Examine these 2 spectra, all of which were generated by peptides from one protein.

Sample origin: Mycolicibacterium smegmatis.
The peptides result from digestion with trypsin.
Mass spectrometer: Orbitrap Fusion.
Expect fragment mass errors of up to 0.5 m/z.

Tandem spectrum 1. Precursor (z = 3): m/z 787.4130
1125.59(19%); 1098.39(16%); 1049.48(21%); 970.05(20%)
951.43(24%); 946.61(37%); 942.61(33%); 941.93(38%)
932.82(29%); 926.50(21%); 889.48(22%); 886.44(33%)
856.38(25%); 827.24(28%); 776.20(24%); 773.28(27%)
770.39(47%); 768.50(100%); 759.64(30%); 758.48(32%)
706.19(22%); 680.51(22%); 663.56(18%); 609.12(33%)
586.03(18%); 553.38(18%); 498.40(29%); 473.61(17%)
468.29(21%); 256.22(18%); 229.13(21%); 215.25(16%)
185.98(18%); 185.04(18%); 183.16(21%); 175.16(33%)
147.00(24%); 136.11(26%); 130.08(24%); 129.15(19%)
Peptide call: RNNDYLLGPTHEELFTLTVK - 0.99
Annotated peaks: a1 or y1-18 129.15 | y1-17 130.08 | imm(Y) 136.11 | y1 147.00 | y2-17 229.13 | b8(2+) 473.61 | y10(2+) 609.12 | b13(2+) 770.39 | b6 776.20 | b14(2+) 827.24 | b7 889.48 | b16-18(2+) 941.93 | b8 946.61 | b16(2+) 951.43 | b18-17(2+) or b18-18(2+) 1049.48

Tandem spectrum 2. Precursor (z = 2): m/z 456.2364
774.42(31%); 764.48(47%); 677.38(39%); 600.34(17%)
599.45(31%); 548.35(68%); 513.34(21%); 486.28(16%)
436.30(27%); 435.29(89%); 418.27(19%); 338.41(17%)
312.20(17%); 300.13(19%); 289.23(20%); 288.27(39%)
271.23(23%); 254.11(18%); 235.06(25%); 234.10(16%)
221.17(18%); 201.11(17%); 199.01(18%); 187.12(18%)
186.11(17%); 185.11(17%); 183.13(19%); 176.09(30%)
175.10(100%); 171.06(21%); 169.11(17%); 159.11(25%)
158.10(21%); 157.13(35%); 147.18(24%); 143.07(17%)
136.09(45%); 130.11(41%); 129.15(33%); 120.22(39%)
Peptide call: M[Oxidation]SELFLR - 0.99
Annotated peaks: imm(F) 120.22 | y1-18 157.13 | y1 175.10 | b2 235.06 | y2-17 271.23 | y2 288.27 | y3-17 418.27 | y3 435.29 | y3+i 436.30 | y4 548.35 | y5 677.38 | y6 764.48

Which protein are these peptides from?
Proline--tRNA ligase (proS, A0QVM0).

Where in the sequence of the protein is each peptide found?
MSELFLR (5-11), RNNDYLLGPTHEELFTLTVK (102-121).

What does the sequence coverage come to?
The protein has 585 residues and they cover 27 of them (5%).